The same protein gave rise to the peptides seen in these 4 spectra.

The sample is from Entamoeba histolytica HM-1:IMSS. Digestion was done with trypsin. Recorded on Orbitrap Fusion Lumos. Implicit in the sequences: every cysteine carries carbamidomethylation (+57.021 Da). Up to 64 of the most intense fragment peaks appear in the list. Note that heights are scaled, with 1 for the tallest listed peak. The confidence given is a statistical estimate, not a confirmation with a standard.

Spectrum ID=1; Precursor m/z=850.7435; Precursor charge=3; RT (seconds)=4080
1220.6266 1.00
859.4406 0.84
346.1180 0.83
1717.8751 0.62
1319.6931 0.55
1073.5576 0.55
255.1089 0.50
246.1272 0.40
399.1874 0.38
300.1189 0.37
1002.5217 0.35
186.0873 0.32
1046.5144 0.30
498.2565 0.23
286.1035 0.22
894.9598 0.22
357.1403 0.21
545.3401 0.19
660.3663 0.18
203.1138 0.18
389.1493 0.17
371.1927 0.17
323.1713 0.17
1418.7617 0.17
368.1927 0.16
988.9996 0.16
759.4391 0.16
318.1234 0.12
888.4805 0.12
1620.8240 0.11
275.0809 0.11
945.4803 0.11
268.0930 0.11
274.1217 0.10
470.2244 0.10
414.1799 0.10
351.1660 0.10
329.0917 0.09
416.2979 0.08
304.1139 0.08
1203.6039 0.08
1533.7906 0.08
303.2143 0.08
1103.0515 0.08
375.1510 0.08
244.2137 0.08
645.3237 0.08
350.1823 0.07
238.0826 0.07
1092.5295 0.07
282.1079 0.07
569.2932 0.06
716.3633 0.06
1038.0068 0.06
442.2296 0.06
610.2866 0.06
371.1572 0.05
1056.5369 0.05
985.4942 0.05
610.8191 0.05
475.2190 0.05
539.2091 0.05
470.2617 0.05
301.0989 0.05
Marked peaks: b2 at 186.0873, int. CI-CO at 246.1272, int. CI at 274.1217, int. NC at 275.0809, int. PSD-H2O at 282.1079, int. DST-H2O at 286.1035, int. PSD at 300.1189, y2 at 303.2143, int. DST at 304.1139, a3 at 318.1234, b3-NH3 at 329.0917, b3 at 346.1180, int. APSD at 371.1572, int. DSTA at 375.1510, int. CID at 389.1493, int. PSDV at 399.1874, y3 at 416.2979, int. PSDVV at 498.2565, y4 at 545.3401, y10 2+ at 610.8191, int. PSDVVF at 645.3237, y5 at 660.3663, y6 at 759.4391, y15 2+ at 859.4406, y7 at 888.4805, y16 2+ at 894.9598, y17 2+ at 945.4803, y8-NH3 at 985.4942, y18 2+ at 988.9996, y8 at 1002.5217, y19-NH3 2+ at 1038.0068, y19 2+ at 1046.5144, y9-NH3 at 1056.5369, y9 at 1073.5576, y20 2+ at 1103.0515, y10-NH3 at 1203.6039, y10 at 1220.6266, y11 at 1319.6931, y12 at 1418.7617, y13 at 1533.7906, y14 at 1620.8240, y15 at 1717.8751
Sequences that fit:
* ANCIDSTAPSDVVFANEVDELRK (prob. 0.99)

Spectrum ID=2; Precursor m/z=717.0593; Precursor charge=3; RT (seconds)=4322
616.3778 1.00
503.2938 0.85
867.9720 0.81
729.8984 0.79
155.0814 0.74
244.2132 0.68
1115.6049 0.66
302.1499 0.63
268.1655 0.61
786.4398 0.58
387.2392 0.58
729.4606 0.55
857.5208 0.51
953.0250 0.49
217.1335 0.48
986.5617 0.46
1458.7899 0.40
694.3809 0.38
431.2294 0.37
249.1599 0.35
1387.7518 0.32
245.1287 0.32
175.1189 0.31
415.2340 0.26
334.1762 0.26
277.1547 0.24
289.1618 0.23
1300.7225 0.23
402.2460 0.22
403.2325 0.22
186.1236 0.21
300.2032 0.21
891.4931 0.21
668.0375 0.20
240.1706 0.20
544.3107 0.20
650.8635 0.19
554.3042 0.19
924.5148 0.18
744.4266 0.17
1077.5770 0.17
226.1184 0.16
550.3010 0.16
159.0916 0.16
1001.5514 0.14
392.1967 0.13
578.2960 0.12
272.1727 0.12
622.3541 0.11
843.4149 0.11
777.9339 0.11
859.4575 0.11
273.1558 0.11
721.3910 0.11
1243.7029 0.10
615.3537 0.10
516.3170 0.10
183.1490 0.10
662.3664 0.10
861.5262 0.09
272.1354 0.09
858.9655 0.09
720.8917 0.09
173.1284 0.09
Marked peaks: int. PG at 155.0814, y1 at 175.1189, int. GK at 186.1236, a2 at 217.1335, b2 at 245.1287, int. IY-CO at 249.1599, int. PGI at 268.1655, y2-NH3 at 272.1354, int. SGK at 273.1558, int. IY at 277.1547, y2 at 289.1618, b3 at 302.1499, int. GIY at 334.1762, a4 at 387.2392, y3 at 402.2460, b4 at 415.2340, int. PGIY at 431.2294, y4 at 503.2938, int. PGIYI at 544.3107, a5 at 550.3010, b5 at 578.2960, int. PGIYIA at 615.3537, y5 at 616.3778, y10 2+ at 622.3541, y11 2+ at 650.8635, y18 3+ at 668.0375, y12 2+ at 694.3809, y13-H2O 2+ at 720.8917, y13-NH3 2+ at 721.3910, y6 at 729.4606, y13 2+ at 729.8984, y14-NH3 2+ at 777.9339, y14 2+ at 786.4398, y7 at 857.5208, y15-H2O 2+ at 858.9655, y15-NH3 2+ at 859.4575, y15 2+ at 867.9720, y16 2+ at 924.5148, y17 2+ at 953.0250, y8 at 986.5617, y18 2+ at 1001.5514, y9 at 1115.6049, y10 at 1243.7029, y11 at 1300.7225, y12 at 1387.7518, y13 at 1458.7899
Sequences that fit:
* FPGIYIASGKEEQLLTINR (prob. 0.99)

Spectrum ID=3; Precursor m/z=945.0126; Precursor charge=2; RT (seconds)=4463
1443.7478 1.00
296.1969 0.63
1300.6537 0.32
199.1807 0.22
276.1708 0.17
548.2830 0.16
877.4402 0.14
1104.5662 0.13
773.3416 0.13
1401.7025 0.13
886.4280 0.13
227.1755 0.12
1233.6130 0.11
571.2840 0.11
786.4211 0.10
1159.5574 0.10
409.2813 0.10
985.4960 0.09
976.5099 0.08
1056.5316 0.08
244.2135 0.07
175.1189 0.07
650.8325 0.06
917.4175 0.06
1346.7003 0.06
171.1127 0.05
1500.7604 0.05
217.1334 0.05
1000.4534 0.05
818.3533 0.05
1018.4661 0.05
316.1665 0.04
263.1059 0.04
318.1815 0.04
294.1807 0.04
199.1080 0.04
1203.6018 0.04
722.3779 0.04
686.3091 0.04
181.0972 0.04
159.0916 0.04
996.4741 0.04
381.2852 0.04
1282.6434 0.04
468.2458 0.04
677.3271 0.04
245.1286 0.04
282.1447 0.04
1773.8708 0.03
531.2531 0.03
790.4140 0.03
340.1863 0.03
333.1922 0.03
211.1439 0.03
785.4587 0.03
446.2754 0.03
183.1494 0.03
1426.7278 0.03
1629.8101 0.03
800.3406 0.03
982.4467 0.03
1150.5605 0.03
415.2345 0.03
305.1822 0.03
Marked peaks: b2 at 171.1127, y1 at 175.1189, b3 at 318.1815, int. GFK at 333.1922, int. PLE at 340.1863, b4 at 446.2754, int. PLEQ at 468.2458, y4-NH3 at 531.2531, y4 at 548.2830, y5 at 677.3271, y12 2+ at 722.3779, b7 at 785.4587, y13 2+ at 786.4211, y6 at 790.4140, y7 at 877.4402, y8 at 976.5099, y9 at 1104.5662, y10 at 1233.6130, y11 at 1346.7003, y12-NH3 at 1426.7278, y12 at 1443.7478
Sequences that fit:
* LGFKPLEQVSLEPFER (prob. 0.99)

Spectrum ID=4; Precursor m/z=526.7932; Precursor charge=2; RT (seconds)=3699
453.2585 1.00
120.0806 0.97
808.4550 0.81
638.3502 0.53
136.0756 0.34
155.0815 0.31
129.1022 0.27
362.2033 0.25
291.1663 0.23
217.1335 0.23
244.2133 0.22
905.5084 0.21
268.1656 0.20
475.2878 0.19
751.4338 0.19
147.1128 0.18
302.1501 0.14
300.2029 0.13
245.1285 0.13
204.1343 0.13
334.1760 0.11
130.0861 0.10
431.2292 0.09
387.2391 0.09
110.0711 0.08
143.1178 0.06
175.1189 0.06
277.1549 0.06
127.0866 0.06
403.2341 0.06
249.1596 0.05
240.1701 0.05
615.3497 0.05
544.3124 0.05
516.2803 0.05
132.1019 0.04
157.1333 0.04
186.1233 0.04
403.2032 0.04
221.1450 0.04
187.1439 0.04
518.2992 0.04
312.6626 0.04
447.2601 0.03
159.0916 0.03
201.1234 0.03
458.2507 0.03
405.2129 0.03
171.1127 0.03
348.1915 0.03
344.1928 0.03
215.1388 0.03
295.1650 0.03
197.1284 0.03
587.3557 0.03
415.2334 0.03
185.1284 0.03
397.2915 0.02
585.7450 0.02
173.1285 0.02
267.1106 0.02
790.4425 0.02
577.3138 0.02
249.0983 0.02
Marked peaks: Imm-F at 120.0806, int. PG-CO at 127.0866, y1-H2O at 129.1022, y1-NH3 at 130.0861, Imm-Y at 136.0756, int. GI-CO at 143.1178, y1 at 147.1128, int. PG at 155.0815, int. IA-CO at 157.1333, int. GI at 171.1127, int. IA at 185.1284, y2-H2O at 186.1233, y2 at 204.1343, a2 at 217.1335, b2 at 245.1285, int. IY-CO at 249.1596, int. PGI at 268.1656, int. IY at 277.1549, y3 at 291.1663, b3 at 302.1501, int. GIY at 334.1760, y4-H2O at 344.1928, int. YIA at 348.1915, y4 at 362.2033, a4 at 387.2391, b4 at 415.2334, int. PGIY at 431.2292, int. GIYI at 447.2601, y9 2+ at 453.2585, y5 at 475.2878, int. PGIYI at 544.3124, int. PGIYIA at 615.3497, y6 at 638.3502, y7 at 751.4338, y8-H2O at 790.4425, y8 at 808.4550, y9 at 905.5084
Sequences that fit:
* FPGIYIASGK (prob. 0.99)

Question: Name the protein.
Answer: rRNA 2'-O-methyltransferase fibrillarin (EHI_118840, C4LYN2).

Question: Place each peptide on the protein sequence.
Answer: FPGIYIASGK (79-88), FPGIYIASGKEEQLLTINR (79-97), ANCIDSTAPSDVVFANEVDELRK (253-275), LGFKPLEQVSLEPFER (276-291).

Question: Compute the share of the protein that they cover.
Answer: In residues: 58 of 305, or 19%.